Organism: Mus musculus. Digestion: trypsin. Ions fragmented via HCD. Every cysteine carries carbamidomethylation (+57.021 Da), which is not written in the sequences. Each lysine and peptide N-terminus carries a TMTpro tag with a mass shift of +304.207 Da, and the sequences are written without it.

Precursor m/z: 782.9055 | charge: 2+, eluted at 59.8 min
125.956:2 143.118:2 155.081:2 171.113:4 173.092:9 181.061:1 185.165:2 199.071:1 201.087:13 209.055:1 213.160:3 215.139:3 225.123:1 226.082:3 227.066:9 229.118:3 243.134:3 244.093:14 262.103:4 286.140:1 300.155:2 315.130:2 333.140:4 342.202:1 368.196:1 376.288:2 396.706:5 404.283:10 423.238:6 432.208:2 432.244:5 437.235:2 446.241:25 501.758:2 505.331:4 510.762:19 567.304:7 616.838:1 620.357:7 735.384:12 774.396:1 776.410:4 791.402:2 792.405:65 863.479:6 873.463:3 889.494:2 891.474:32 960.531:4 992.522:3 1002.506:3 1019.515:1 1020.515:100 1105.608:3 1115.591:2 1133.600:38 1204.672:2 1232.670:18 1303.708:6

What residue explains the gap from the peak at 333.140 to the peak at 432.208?
Subtraction gives 99.068, which matches the residue mass of valine (V) (99.068).

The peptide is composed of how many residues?
The peptide is 12 residues long.

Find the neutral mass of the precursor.
1563.796 Da, obtained as 2 × (m/z − 1.00728).

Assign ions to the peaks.
| m/z | ion |
|---|---|
| 143.118 | internal VA-CO |
| 171.113 | internal VA |
| 173.092 | internal AE-CO |
| 185.165 | internal LV-CO |
| 201.087 | internal AE |
| 213.160 | internal LV |
| 215.139 | internal EL-CO |
| 225.123 | internal EL-H2O |
| 229.118 | internal VE |
| 243.134 | internal EL |
| 244.093 | y2-H2O |
| 262.103 | y2 |
| 286.140 | internal GVE |
| 300.155 | internal VAE |
| 315.130 | y3-H2O |
| 333.140 | y3 |
| 342.202 | internal VEL |
| 376.288 | a1 |
| 404.283 | b1 |
| 432.208 | y4 |
| 505.331 | b2 |
| 620.357 | b3 |
| 735.384 | b4 |
| 774.396 | p-NH3^2 |
| 792.405 | b5 |
| 863.479 | a6 |
| 873.463 | b6-H2O |
| 891.474 | b6 |
| 992.522 | a7 |
| 1002.506 | b7-H2O |
| 1020.515 | b7 |
| 1105.608 | a8 |
| 1115.591 | b8-H2O |
| 1133.600 | b8 |
| 1204.672 | a9 |
| 1232.670 | b9 |
| 1303.708 | b10 |

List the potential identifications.
VTDDGVELVAEN
Certainty: 0.99
Alternative assignments: none found

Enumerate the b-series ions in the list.
b1, b2, b3, b4, b5, b6, b7, b8, b9 and b10.

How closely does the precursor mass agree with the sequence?
From the calculated m/z, 782.9049, an error of +0.8 ppm follows.